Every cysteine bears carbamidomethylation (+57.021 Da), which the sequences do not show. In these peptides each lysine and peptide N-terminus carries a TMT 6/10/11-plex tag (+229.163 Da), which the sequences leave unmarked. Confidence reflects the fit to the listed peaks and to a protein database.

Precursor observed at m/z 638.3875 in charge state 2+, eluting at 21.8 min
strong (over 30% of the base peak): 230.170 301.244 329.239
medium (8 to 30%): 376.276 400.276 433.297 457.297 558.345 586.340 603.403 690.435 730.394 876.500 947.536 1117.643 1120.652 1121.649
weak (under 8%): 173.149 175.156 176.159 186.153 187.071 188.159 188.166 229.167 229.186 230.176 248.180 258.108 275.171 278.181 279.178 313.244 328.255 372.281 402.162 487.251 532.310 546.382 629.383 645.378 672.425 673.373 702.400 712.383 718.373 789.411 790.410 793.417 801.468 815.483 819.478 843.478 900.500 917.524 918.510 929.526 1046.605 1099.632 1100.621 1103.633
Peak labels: [(230.17, "intact tag"), (301.24, "a1"), (329.24, "b1"), (433.30, "y2"), (947.54, "y8"), (586.34, "b4"), (690.44, "y5"), (730.39, "b6"), (400.28, "b2"), (603.40, "y4"), (876.50, "y7"), (376.28, "y1"), (558.35, "a4"), (457.30, "b3"), (673.37, "b5"), (815.48, "a7"), (843.48, "b7"), (546.38, "y3"), (372.28, "a2"), (645.38, "a5"), (900.50, "b8"), (819.48, "y6"), (702.40, "a6"), (712.38, "b6-H2O"), (929.53, "y8-H2O"), (629.38, "precursor-H2O++"), (672.43, "y5-H2O"), (801.47, "y6-H2O"), (187.07, "internal GE"), (258.11, "internal AGE")]
What it could be:
1. VAGESGLGK: confident
Monoisotopic mass: 1274.7600 Da; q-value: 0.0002; Neutral mass: 1274.760 Da

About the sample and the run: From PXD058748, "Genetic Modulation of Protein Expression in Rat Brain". Derived from Rattus norvegicus. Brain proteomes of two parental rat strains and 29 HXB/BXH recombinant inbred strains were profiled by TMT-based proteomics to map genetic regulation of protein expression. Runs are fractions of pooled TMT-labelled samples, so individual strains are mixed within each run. Sample details: material: whole brain. Digestion protease: trypsin. Mass spectrometer Orbitrap Fusion, fragmentation HCD.